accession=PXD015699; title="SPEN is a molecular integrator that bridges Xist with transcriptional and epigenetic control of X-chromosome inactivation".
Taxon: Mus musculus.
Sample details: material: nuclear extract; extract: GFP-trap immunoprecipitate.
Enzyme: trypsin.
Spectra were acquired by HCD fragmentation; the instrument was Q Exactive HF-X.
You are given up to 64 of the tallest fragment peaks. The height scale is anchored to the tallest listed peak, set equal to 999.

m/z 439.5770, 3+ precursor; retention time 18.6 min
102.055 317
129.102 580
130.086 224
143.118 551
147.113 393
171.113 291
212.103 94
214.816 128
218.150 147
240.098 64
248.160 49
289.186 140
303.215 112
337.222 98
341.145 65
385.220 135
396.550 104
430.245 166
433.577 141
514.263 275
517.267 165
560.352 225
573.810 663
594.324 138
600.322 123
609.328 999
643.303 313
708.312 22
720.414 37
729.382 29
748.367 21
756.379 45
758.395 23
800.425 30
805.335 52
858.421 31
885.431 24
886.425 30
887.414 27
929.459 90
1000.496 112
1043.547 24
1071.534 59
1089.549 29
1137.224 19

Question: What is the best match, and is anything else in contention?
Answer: VALSREDKEAAK
Certainty: very strong

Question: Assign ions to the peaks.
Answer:
147.113  y1
218.150  y2
289.186  y3
517.267  y9++
573.810  y10++
609.328  y11++
171.113  b2
129.102  y1-H2O
130.086  y1-NH3
600.322  y11-H2O++
143.118  a2
433.577  precursor-H2O+++
102.055  imm(E)

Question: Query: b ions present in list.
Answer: b2.

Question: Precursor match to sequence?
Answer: The computed m/z is 439.5771; the error is therefore -0.3 ppm.